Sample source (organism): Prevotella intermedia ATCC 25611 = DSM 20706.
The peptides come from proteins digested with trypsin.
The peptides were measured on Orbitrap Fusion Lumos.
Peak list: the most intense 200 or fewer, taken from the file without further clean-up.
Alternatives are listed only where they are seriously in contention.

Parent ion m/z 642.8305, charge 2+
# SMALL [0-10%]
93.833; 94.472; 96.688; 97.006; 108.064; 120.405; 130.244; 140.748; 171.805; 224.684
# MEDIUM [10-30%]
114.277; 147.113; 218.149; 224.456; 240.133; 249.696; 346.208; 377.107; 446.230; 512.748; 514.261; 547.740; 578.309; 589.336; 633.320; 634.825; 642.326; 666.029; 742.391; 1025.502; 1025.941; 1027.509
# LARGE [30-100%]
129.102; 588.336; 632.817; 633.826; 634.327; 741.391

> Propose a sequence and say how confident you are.
  EKSQAH[Oxidation]IEAGAK	good, 90%

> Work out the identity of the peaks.
y(1)-H2O 129.102, y(1) 147.113, y(2) 218.149, b(2)-H2O 240.133, y(4) 346.208, y(10) 2+ 514.261, y(11) 2+ 578.309, y(6) 588.336, y(6) isotope 589.336, p-H2O 2+ 633.826, p-H2O 2+ isotope 634.327, p-H2O 2+ 2nd isotope 634.825, y(7) 741.391, y(7) isotope 742.391, y(10) 1027.509